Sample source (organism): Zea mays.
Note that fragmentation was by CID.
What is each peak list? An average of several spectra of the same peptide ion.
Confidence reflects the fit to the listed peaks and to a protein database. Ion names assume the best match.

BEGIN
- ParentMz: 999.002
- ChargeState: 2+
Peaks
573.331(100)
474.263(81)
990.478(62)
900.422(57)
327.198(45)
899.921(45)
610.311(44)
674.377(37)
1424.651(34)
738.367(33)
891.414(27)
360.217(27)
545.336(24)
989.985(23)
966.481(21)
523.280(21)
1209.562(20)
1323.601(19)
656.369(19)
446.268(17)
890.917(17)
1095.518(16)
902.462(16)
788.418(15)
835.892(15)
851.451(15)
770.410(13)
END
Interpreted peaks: 360.217 is y4, 523.280 is y5, 610.311 is y6, 738.367 is y7, 851.451 is y8, 966.481 is y9, 1095.518 is y10, 1209.562 is y11, 1323.601 is y12, 1424.651 is y13, 835.892 is y15++, 899.921 is y16++, 327.198 is b3, 474.263 is b4, 573.331 is b5, 674.377 is b6, 788.418 is b7, 902.462 is b8, 890.917 is y16-H2O++, 891.414 is y16-NH3++, 656.369 is b6-H2O, 770.410 is b7-H2O, 446.268 is a4, 545.336 is a5, 989.985 is parent-H2O++, 990.478 is parent-NH3++, 900.422 is y16++ 13C
Peptide call: VVQFVTNNEDLQSYAAAK
Assignment confidence: 0.99
Modified residues: none; Chemical formula: C88H137N23O30; Calculated monoisotopic mass: 1995.9902 Da